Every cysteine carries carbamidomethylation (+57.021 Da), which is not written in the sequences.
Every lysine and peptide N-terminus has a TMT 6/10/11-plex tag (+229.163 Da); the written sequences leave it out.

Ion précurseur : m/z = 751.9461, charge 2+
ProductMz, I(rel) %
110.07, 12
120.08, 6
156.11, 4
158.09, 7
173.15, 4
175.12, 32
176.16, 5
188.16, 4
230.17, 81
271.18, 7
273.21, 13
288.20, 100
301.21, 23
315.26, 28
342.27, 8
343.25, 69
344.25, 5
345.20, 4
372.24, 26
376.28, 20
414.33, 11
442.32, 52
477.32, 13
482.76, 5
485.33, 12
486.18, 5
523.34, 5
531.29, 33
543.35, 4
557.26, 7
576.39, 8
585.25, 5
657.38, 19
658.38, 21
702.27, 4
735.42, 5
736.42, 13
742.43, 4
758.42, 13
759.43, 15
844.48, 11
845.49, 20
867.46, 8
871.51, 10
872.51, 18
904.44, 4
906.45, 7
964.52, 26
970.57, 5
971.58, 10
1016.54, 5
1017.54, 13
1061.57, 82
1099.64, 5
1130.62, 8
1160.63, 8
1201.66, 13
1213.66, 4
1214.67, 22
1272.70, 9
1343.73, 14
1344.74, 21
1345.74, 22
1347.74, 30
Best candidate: IVPPMCVTK 99%
PTMs: only the fixed ones | Elemental formula: C62[13C]8H121N13[15N]2O16S2 | Share of listed intensity explained: 43% | Bonds covered: 8 of 8 | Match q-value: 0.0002 | Source protein: Alanine--glyoxylate aminotransferase 2, mitochondrial (Agxt2, Q3UEG6) | Residues: 482-490 | Order not shown by the fragments: none
Fragment matches:
- 230.17: intact tag
- 315.26: a1
- 343.25: b1
- 376.28: y1
- 414.33: a2
- 442.32: b2
- 477.32: y2
- 482.76: y6++
- 486.18: int(PPMC)
- 531.29: y7++
- 576.39: y3
- 585.25: int(PPMCV)
- 736.42: y4
- 867.46: y5
- 964.52: y6
- 1061.57: y7
- 1160.63: y8
Further peaks fit a co-eluting peptide: AAIGDTLVQDIR (2+), giving y1 175.12, y2 288.20, b2 372.24, b3 485.33, b5 657.38, b6 758.42, y7 844.48, b7 871.51, b8 970.57, y9 1016.54, b10 1213.66

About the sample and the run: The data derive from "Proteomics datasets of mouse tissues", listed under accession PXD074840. The sample was taken from Mus musculus. Recorded for this sample: strain: C57BL/6N; sex: male and female mixed in TMT set. The digestion used trypsin. Acquired on Orbitrap Exploris 240 with HCD.